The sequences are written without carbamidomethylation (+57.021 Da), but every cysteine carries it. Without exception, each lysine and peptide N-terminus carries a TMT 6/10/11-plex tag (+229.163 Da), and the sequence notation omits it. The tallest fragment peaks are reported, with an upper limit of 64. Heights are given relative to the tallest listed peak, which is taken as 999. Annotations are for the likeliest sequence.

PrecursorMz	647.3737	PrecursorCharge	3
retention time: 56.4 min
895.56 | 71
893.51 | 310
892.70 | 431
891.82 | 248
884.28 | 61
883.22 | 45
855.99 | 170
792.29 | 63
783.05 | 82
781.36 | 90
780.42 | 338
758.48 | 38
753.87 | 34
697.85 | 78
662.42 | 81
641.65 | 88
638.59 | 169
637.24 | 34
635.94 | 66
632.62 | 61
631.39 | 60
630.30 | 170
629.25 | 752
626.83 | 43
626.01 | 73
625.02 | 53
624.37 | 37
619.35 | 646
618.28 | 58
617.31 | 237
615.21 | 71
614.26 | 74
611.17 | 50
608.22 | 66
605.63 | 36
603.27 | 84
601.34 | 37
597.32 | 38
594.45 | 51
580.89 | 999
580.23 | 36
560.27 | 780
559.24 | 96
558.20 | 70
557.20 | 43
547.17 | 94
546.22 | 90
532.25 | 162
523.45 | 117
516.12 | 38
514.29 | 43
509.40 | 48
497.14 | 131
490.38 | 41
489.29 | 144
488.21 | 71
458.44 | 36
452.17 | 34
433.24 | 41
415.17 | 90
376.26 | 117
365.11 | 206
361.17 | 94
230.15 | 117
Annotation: 376.26 y1 | 489.29 y2 | 546.22 y3 | 617.31 y4 | 780.42 y5 | 895.56 y6 | 559.24 b3 | 523.45 b5(2+) | 580.89 b6(2+) | 662.42 b7(2+) | 697.85 b8(2+) | 783.05 b10(2+) | 641.65 p-H2O(3+) | 490.38 y2 M+1 | 618.28 y4 M+1 | 781.36 y5 M+1
Best candidate: SQNKEDYAGLK
Certainty: 0.99
Other contenders: none close
PTMs: only the fixed ones
Mass error: +0.5 ppm
Matched intensity: 31%
Bond coverage: 7 of 10
Protein: Glutathione S-transferase omega-1 (GSTO1, P78417)
Observed mass: 1939.099 Da
Stretches of unproven order: S1-N3, K4-E5

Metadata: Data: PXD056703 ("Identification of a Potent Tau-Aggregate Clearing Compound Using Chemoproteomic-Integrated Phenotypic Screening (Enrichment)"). Origin (species): Homo sapiens. Conditions of this sample: strain: SH-SY5Y; material: cell lysate; extract: streptavidin enrichment of probe-labelled proteins. Digestion protease: trypsin. Spectra from Orbitrap Fusion Lumos, fragmentation method CID. Low-resolution MS/MS; allow 0.5 m/z on fragment masses.